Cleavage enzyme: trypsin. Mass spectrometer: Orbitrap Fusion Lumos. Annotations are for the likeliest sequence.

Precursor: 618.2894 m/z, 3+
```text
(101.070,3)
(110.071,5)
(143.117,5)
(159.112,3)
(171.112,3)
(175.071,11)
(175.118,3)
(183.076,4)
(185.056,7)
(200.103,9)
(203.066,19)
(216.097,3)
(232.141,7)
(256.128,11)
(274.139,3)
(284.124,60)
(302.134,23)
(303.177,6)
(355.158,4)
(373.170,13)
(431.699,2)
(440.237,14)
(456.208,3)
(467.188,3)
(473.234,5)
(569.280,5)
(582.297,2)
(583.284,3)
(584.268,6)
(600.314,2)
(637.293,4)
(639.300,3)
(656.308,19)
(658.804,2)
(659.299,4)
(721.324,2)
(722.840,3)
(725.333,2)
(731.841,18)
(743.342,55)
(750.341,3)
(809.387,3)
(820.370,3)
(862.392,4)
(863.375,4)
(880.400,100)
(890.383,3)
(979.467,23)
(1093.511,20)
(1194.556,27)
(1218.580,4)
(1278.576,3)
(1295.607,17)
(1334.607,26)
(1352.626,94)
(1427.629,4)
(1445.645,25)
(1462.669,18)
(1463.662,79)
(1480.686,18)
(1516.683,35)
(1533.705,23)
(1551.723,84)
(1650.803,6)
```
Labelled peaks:
175.12: y1 +R
232.14: y2 +G
303.18: y3 +A
440.24: y4 +H
569.28: y5 +E
656.31: y6 +S
743.34: y7 +S
880.40: y8 +H
979.47: y9 +V
1093.51: y10 +N
1194.56: y11 +T
1295.61: y12 +T
1352.63: y13 +G
1480.69: y14 +Q
1551.72: y15 +A
1650.80: y16 +V
203.07: b2 +DS
302.13: b3 +V
373.17: b4 +A
659.30: b7 +QGT
725.33: y7-H2O
862.39: y8-H2O
863.38: y8-NH3
431.70: y8-H2O^2
1278.58: y12-NH3
639.30: y12-H2O^2
1334.61: y13-H2O
1462.67: y14-H2O
1463.66: y14-NH3
731.84: y14-H2O^2
1533.71: y15-H2O
185.06: b2-H2O
284.12: b3-H2O
355.16: b4-H2O
175.07: a2
274.14: a3
143.12: internal VA-CO
171.11: internal VA
200.10: internal AQ
216.10: internal TN
101.07: Q immonium
110.07: H immonium
Top hit: DSVAQGTTNVHSSEHAGR, probability 0.99
Modified residues: none; Explained intensity: 87%; Measured neutral mass: 1851.846 Da